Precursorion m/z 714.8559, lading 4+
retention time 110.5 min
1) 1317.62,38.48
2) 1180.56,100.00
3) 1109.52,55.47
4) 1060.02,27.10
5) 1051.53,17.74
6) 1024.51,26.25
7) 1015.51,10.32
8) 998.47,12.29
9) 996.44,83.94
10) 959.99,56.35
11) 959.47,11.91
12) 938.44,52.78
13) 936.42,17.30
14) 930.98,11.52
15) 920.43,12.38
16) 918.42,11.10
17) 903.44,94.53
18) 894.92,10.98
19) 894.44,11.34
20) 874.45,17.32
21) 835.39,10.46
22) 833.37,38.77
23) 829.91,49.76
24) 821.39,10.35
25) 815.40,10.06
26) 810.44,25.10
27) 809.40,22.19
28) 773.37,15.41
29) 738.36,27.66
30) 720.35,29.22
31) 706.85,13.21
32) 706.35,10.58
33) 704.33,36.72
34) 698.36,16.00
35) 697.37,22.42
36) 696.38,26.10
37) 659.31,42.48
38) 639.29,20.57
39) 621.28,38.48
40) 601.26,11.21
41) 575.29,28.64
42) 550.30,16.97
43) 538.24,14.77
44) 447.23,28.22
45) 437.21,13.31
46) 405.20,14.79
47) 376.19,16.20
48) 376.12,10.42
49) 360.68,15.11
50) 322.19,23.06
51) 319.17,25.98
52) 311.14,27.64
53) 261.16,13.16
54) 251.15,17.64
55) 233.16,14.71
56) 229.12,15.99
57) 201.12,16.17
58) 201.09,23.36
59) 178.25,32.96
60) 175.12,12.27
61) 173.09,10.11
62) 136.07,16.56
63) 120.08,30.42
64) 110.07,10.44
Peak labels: none made
Proposed sequence: unidentified

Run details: Conditions of this sample: organism: Saccharomyces cerevisiae. Enzymatic digestion was performed using trypsin. Frag. method: HCD.